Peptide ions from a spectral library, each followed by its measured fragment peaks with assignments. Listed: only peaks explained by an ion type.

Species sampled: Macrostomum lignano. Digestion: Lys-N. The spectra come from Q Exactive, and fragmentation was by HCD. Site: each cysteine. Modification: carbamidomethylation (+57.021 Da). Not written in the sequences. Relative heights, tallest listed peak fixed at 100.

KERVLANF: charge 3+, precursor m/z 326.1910
102.056   3 (imm E)
112.088   2 (imm R-17)
120.081   100 (imm F)
166.087   12 (y(1))
248.156   3 (b(4)-18(2+))
248.648   2 (b(4)-17(2+))
257.161   4 (b(4)(2+))
305.189   5 (b(5)-17(2+))
313.703   10 (b(5)(2+))
340.218   3 (b(6)-18(2+))
349.222   8 (b(6)(2+))
385.219   3 (ERV internal)
397.219   2 (b(3)-17)
397.730   4 (b(7)-17(2+))
414.247   2 (b(3))
496.288   2 (b(4)-17)
498.304   3 (ERVL internal)
513.315   2 (b(4))
609.373   2 (b(5)-17)
626.401   2 (b(5))
669.442   3 (a(6))
697.437   5 (b(6))
Conf.: high, 99%